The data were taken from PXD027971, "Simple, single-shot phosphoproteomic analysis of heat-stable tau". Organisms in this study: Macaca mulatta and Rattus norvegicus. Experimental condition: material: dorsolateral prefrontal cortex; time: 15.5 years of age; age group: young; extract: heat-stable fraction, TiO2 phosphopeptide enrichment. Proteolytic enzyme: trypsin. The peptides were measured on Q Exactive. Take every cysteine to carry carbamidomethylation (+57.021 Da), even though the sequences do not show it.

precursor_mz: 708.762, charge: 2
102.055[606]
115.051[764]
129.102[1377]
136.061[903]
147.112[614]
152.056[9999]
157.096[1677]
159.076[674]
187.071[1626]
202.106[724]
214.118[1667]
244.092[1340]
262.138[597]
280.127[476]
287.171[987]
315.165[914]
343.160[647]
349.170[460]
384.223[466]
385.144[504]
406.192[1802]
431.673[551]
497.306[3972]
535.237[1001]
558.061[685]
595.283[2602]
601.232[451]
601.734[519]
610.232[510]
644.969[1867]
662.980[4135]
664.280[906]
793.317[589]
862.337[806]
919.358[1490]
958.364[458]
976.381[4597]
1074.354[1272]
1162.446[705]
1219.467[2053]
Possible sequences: {"VGGEGGS(ph)EEEGSDK": 0.99}
Share of listed intensity explained: 50%
Residues whose order the peaks leave open: V1-G2, G5-S7
Peak identities: 102.055 immonium E, 115.051 internal GG, 129.102 a2, 147.112 y1, 157.096 b2, 159.076 internal GE-CO, 187.071 internal GE, 214.118 b3, 244.092 internal GGE, 262.138 y2, 315.165 a4, 343.160 b4, 349.170 y3, 406.192 y4, 431.673 y8-H3PO4^2+, 535.237 y5, 610.232 y13-H3PO4^2+, 664.280 y6, 793.317 y7, 862.337 y8-H3PO4, 919.358 y9-H3PO4, 976.381 y10-H3PO4, 1074.354 y10, 1162.446 y12-H3PO4, 1219.467 y13-H3PO4